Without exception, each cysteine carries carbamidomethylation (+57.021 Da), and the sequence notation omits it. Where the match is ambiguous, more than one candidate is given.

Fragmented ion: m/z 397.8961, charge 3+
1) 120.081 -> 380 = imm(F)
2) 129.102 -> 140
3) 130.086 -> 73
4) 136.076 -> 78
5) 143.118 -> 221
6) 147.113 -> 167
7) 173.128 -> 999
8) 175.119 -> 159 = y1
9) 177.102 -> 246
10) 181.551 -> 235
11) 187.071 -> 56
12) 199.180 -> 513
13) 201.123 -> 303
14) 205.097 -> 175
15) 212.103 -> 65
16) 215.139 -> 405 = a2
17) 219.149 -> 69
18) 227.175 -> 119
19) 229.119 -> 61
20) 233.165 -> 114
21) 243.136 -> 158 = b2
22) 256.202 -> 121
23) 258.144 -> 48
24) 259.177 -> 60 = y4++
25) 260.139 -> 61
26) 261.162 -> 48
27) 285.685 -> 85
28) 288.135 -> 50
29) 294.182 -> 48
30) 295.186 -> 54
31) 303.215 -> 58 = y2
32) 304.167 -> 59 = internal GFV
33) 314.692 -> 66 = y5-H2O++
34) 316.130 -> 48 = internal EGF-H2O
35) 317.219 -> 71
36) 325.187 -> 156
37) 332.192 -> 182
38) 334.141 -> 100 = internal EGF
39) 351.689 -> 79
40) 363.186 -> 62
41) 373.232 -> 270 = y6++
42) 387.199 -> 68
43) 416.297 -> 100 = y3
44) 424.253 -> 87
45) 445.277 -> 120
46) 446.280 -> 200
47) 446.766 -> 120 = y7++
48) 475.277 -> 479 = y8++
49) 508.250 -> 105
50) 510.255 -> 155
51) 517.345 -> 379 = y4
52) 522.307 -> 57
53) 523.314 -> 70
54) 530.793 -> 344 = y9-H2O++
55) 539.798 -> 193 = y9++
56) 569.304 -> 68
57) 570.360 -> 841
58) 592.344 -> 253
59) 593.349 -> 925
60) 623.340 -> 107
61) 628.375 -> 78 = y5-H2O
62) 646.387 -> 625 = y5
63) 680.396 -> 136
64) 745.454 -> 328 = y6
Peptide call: IEGFVETLKR
Confidence: 0.99
Alternative assignments: n/a
Modifications: none
Elemental formula: C54H90N14O16
Calculated monoisotopic mass: 1190.6659 Da
Mass error: +0.5 ppm
Share of listed intensity explained: 36%
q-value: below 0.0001
From protein: Translation initiation factor eIF2B subunit beta (Eif2b2, Q99LD9)
Residues: 15-24
Species: Mus musculus
Precursor neutral mass: 1190.666 Da

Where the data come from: Organism: Mus musculus. Immortalized mouse bone-marrow-derived macrophages were stimulated with hexa-acylated Kdo2-lipid A or tetra-acylated lipid IVa extracellularly, by transfection, or by Pam3CSK4 priming followed by transfection (non-canonical inflammasome stimulation), and profiled by label-free proteomics. These runs are a pilot comparing acyloxyacyl hydrolase (AOAH) knockout and wild-type macrophages under double stimulation with Kdo2-lipid A. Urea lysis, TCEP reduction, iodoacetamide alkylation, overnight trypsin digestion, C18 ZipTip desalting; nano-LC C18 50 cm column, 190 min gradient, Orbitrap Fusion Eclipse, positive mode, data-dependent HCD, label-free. Recorded for this sample: strain: immortalized bone-marrow-derived macrophages (iBMDM); material: cells; genotype: wild type; treatment: Pam3CSK4 priming then transfected Kdo2-lipid A (double stimulation); time: 6 h priming then 24 h transfection. Digestion was done with trypsin. Fragmentation technique: HCD.